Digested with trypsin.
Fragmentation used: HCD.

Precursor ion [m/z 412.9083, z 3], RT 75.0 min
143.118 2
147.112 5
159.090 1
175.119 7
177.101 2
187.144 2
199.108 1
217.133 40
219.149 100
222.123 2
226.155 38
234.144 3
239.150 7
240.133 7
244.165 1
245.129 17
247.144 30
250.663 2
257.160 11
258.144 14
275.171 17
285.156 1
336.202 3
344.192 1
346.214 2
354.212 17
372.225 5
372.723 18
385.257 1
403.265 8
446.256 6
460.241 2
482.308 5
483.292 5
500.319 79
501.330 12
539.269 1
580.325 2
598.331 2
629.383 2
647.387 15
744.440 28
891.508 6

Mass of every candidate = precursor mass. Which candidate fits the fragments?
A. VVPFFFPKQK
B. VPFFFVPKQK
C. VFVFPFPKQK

The answer is VFVFPFPKQK, option C.

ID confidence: confident, 99%
Fragment assignments:
147.112  y1
217.133  internal-FP-CO
219.149  a2
226.155  internal-PK
245.129  internal-FP
247.144  b2
250.663  y4 2+
257.160  y2-H2O
258.144  y2-NH3
275.171  y2
346.214  b3
354.212  internal-PKQ
372.723  y6 2+
385.257  y3-H2O
403.265  y3
446.256  y7 2+
482.308  y4-H2O
483.292  y4-NH3
500.319  y4
598.331  internal-PFPKQ
647.387  y5
744.440  y6
891.508  y7